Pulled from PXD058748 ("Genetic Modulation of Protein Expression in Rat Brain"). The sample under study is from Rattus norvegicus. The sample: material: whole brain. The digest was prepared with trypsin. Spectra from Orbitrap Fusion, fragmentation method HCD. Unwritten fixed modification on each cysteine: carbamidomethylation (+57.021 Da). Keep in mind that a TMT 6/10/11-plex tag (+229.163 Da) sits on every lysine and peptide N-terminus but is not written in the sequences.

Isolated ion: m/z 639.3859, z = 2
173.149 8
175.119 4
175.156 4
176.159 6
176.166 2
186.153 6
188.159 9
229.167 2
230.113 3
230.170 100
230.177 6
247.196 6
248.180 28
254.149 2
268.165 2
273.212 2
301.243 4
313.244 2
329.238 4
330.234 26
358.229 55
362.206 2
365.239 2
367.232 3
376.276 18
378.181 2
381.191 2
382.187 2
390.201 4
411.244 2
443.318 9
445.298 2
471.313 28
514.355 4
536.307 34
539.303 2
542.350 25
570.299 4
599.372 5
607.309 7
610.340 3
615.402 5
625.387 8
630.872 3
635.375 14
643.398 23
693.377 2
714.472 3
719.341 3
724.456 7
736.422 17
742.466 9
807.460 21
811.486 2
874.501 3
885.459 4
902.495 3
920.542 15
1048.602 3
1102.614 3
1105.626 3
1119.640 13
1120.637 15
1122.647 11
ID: QLATVCK
Confidence: high
Modified residues: only the fixed ones
Neutral mass: 1276.757 Da
Annotated peaks: 230.17: tag ion | 358.23: b1+ | 536.31: y2+ | 471.31: b2+ | 330.23: a1+ | 542.35: b3+ | 643.40: b4+ | 807.46: y5+ | 376.28: y1+ | 736.42: y4+ | 920.54: y6+ | 635.38: y3+ | 443.32: a2+ | 742.47: b5+ | 625.39: b4-H2O+ | 724.46: b5-H2O+ | 615.40: a4+ | 514.36: a3+ | 714.47: a5+ | 874.50: a6+ | 902.50: b6+ | 630.87: precursor-NH3++